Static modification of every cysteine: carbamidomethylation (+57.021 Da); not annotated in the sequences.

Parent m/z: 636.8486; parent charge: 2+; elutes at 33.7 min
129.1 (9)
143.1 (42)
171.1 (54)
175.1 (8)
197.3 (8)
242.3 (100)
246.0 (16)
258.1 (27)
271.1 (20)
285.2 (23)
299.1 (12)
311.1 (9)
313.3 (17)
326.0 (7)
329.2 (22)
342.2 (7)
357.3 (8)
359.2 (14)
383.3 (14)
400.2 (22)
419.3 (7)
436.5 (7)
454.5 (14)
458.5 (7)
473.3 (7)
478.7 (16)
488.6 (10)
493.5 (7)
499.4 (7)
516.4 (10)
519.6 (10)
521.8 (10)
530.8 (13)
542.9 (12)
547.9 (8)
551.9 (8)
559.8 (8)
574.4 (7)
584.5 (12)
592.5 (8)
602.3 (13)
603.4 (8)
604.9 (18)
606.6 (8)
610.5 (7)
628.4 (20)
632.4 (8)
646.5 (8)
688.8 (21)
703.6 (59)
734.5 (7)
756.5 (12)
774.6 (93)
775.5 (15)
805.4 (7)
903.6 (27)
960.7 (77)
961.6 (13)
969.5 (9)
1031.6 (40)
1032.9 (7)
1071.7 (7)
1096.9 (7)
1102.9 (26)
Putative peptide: AVAAGEAGSTVIAR 0.99
Calculated monoisotopic mass: 1271.6834 Da
Matched intensity: 58%
Bond coverage: 10 of 13
Precursor neutral mass: 1271.683 Da
Peak annotations:
143.1  a2
171.1  b2
175.1  y1
242.3  b3
285.2  a4
313.3  b4
359.2  y3
458.5  y4
499.4  b6
516.4  y11^2
551.9  y12^2
646.5  y6
703.6  y7
756.5  y8-H2O
774.6  y8
775.5  y8 iso1
903.6  y9
960.7  y10
961.6  y10 iso1
1031.6  y11
1102.9  y12

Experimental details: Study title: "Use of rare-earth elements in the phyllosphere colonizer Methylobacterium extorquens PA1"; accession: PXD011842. The sample originates from Methylorubrum extorquens PA1. The peptides come from proteins digested with trypsin. Acquisition: HCD on Orbitrap Fusion. Fragment tolerance: 0.5 m/z.